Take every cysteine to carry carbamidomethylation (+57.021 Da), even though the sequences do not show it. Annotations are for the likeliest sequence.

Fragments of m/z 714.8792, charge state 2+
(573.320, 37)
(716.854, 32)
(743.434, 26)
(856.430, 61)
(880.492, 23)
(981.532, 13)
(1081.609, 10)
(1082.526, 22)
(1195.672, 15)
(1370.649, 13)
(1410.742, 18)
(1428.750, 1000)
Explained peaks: {"573.32": "y4", "743.43": "y6", "856.43": "b9", "880.49": "y7", "981.53": "y8", "1082.53": "b11", "1428.75": "precursor"}
Candidates: {"SFGGVTHGLPEK(lac)K": 0.35, "none of these": 0.65}

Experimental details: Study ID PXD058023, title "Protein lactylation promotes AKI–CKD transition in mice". The sample is from Mus musculus. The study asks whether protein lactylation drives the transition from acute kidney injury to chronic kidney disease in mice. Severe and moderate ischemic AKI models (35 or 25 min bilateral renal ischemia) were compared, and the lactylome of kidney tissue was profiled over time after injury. Conditions of this sample: material: kidney. Protease used: trypsin. MS/MS acquired on timsTOF Pro. The peak lists were processed by MaxQuant, which moves fragments of known charge to their 1+ m/z.